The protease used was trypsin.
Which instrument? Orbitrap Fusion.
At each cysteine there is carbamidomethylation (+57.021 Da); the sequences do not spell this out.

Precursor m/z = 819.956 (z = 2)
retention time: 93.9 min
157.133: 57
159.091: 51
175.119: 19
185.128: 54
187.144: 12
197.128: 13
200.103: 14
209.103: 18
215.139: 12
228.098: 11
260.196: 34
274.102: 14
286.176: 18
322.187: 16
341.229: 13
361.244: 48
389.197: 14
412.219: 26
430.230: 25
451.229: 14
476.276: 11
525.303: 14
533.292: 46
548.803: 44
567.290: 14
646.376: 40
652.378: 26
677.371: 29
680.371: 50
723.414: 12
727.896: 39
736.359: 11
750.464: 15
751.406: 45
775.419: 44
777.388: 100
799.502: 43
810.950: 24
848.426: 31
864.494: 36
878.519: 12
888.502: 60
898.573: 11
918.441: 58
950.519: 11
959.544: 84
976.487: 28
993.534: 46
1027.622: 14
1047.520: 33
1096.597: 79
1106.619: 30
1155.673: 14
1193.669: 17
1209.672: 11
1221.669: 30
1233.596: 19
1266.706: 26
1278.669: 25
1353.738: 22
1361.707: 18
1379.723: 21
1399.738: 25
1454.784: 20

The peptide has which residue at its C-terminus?
K = lysine.

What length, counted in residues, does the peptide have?
A total of 16 residues.

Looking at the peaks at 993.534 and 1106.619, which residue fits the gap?
Peak-to-peak difference 113.085; matches leucine or isoleucine (L/I), residue mass 113.084.

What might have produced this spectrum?
1) ALTSGLHAIEIGDTLK (prob. 0.99)

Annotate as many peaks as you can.
260.20 -> y2 | 361.24 -> y3 | 476.28 -> y4 | 533.29 -> y5 | 646.38 -> y6 | 775.42 -> y7 | 888.50 -> y8 | 959.54 -> y9 | 1096.60 -> y10 | 548.80 -> y10²⁺ | 1209.67 -> y11 | 1266.71 -> y12 | 1353.74 -> y13 | 677.37 -> y13²⁺ | 1454.78 -> y14 | 727.90 -> y14²⁺ | 185.13 -> b2 | 286.18 -> b3 | 430.23 -> b5 | 680.37 -> b7 | 751.41 -> b8 | 864.49 -> b9 | 993.53 -> b10 | 1106.62 -> b11 | 1278.67 -> b13 | 1379.72 -> b14 | 412.22 -> b5-H2O | 525.30 -> b6-H2O | 1361.71 -> b14-H2O | 157.13 -> a2 | 652.38 -> a7 | 723.41 -> a8 | 810.95 -> p-H2O²⁺ | 187.14 -> int. LT-CO | 197.13 -> int. LT-H2O | 209.10 -> int. HA | 215.14 -> int. LT | 274.10 -> int. GDT | 451.23 -> int. HAIE
Probably mixed in: AIRLPAQQANSAWAQAPGTEAFR/3 at m/z 818.76, with 175.12 -> y1 | 322.19 -> y2 | 341.23 -> b3 | 750.46 -> b7 | 777.39 -> y7 | 848.43 -> y8 | 878.52 -> b8 | 976.49 -> y9 | 1047.52 -> y10 | 1221.67 -> b12 | 1233.60 -> y11